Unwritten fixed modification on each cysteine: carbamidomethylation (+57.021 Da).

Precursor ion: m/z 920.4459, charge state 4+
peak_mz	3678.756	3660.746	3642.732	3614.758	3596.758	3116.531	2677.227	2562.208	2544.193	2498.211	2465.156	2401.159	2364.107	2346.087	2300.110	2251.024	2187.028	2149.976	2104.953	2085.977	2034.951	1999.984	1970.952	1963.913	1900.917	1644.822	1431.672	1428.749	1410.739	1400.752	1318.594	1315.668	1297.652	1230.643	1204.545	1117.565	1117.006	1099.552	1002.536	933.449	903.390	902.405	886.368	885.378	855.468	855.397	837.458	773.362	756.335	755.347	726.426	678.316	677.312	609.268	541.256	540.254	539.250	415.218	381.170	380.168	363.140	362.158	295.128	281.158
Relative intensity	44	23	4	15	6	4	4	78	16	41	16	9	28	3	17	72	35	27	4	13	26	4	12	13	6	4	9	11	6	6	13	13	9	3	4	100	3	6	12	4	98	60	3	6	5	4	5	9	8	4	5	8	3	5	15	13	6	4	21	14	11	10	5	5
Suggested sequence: ALERQKEFDPTITDASLSLPSRRM[Oxidation]QNDTAENE
Reliability: 90%
Formula: C152H248N46O58S | Calculated monoisotopic mass: 3677.7591 Da | Precursor mass error: -1.3 ppm | Explained intensity: 61% | Bond coverage: 11 of 31 | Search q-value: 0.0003 | From protein: Caldesmon (CALD1, Q05682) | Location: 114-145 | Residues the ladder does not order: A1-K6, S16-D27, T28-E32
Peak assignments:
- 726.426: b6
- 837.458: b7-H2O
- 855.468: b7
- 1002.536: b8
- 1099.552: b9-H2O
- 1117.006: y20-H2O²⁺
- 1117.565: b9
- 1297.652: b11-H2O
- 1315.668: b11
- 1400.752: a12
- 1410.739: b12-H2O
- 1428.749: b12
- 1644.822: b14
- 1963.913: y17
- 1970.952: y18-CH4SO
- 2034.951: y18
- 2085.977: y19-CH4SO
- 2149.976: y19
- 2187.028: y20-CH4SO
- 2251.024: y20
- 2300.110: y21-CH4SO
- 2346.087: y21-H2O
- 2364.107: y21
- 2401.159: y22-CH4SO
- 2465.156: y22
- 2498.211: y23-CH4SO
- 2544.193: y23-H2O
- 2562.208: y23
- 2677.227: y24
- 3116.531: b27
- 3678.756: precursor

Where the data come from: The sample was taken from Homo sapiens. Conditions of this sample: strain: HEK 293T cells (expression host); material: purified recombinant Sgk3 protein; extract: GluC digest. The sample was digested using Glu-C. The measurements were made on Q Exactive. These are deconvoluted peaks, so an ion of higher charge, the precursor included, can appear at its 1+ m/z.